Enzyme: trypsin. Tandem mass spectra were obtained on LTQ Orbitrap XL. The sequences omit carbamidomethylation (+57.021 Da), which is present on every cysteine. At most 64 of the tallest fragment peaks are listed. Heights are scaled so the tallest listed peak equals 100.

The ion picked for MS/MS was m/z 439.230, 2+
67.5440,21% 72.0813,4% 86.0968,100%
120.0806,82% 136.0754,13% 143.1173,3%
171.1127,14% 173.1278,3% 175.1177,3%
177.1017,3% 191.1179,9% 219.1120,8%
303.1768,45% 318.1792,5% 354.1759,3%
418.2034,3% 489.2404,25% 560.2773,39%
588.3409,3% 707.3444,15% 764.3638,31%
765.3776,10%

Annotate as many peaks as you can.
- immonium L/I, 86.10
- immonium F, 120.08
- a2, 143.12
- b2, 171.11
- y1, 175.12
- int. FA-CO, 191.12
- int. FA, 219.11
- y2, 303.18
- b3, 318.18
- y6 2+, 354.18
- y3, 418.20
- y4, 489.24
- y5, 560.28
- y6, 707.34
- y7, 764.36

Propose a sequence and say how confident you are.
LGFAADQR
ID confidence: 0.99
Runners-up: -